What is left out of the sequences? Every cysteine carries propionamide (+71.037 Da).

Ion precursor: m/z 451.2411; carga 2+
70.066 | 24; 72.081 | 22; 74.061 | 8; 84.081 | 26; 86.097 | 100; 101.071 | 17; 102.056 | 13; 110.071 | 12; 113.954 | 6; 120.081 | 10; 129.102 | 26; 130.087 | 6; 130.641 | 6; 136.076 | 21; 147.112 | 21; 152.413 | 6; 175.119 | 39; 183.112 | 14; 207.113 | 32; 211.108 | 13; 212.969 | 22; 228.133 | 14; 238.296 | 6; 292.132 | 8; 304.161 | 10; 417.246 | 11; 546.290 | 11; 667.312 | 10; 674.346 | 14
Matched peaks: 86.097 [L/I immonium]; 101.071 [Q immonium]; 102.056 [E immonium]; 175.119 [y_1]; 211.108 [b_2-NH3]; 228.133 [b_2]; 304.161 [y_2]; 417.246 [y_3]; 546.290 [y_4]; 674.346 [y_5]
What it could be:
1. LNQELER (confidence 99%)
Mods: none; Molecular formula: C37H64N12O14; Intensity explained: 46%; Bond coverage: 5 of 6; Protein: Thyroid hormone receptor interactor 11 (TRIP11, A0A3Q1MQ84); Observed mass: 900.468 Da

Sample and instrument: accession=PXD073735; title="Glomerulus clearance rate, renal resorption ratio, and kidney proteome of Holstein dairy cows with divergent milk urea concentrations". The sample originates from Bos taurus. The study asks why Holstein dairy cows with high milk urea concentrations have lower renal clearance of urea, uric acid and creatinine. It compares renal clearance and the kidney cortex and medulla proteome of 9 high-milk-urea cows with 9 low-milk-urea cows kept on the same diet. Sample details: strain: German Holstein; material: kidney cortex and medulla; medium: total mixed ration, 15% crude protein. Digestion: trypsin. Measurements were performed with Q Exactive HF as the instrument.